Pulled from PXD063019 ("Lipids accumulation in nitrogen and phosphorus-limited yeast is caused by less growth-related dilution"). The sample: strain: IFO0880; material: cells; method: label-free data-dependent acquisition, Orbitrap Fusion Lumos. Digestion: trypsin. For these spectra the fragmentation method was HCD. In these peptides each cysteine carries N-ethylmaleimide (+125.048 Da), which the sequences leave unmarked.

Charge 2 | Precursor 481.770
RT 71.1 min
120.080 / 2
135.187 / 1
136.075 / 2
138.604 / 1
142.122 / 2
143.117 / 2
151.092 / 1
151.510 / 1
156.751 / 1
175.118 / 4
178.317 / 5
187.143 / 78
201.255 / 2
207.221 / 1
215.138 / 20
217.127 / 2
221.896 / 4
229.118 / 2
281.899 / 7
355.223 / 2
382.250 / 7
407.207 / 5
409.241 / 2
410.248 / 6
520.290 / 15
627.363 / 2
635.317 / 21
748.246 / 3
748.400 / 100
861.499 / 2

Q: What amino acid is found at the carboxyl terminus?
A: Arginine [R].

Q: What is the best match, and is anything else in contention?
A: TILDLMTR (0.99)

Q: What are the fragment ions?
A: y1 at 175.118; a2 at 187.143; b2 at 215.138; int(LD) at 229.118; y3 at 407.207; y4 at 520.290; y5 at 635.317; y6 at 748.400